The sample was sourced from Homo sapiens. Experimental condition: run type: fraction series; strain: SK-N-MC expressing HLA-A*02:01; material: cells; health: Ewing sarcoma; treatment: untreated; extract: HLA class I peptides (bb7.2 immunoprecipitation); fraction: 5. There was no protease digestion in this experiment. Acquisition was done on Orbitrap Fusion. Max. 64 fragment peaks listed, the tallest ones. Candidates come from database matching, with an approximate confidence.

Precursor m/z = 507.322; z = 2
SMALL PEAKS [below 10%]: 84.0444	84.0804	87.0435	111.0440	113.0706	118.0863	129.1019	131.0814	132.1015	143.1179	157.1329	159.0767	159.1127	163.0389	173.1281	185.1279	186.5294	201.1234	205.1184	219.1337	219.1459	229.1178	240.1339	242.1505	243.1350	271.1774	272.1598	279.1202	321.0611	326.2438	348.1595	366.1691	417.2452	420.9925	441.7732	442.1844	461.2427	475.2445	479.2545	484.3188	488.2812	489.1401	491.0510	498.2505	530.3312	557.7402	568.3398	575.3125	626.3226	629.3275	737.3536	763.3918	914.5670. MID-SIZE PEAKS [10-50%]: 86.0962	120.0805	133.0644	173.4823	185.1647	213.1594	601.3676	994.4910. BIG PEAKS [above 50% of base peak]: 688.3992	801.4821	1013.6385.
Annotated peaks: y1+ (132.1015) | y3+ (417.2452) | y4+ (530.3312) | y5+ (601.3676) | y6+ (688.3992) | y7+ (801.4821) | y8+ (914.5670) | b2+ (213.1594) | b3+ (326.2438) | b8++ (441.7732) | y2-NH3+ (271.1774) | a2+ (185.1647) | precursor+ (1013.6385) | internal SA-CO (131.0814) | internal AL-CO (157.1329) | internal SA (159.0767) | internal LS-CO (173.1281) | internal AL (185.1279) | internal LS (201.1234) | internal LE (243.1350) | internal LSA (272.1598) | imm(E-H2O) (84.0444) | imm(L/I) (86.0962)
Proposed peptide: VLLSALERL - 99%
Mods: none
Intensity explained: 67%
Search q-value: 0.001
Protein: C-1-tetrahydrofolate synthase, cytoplasmic (MTHFD1, P11586)
Protein positions: 355-363
Precursor neutral mass: 1012.629 Da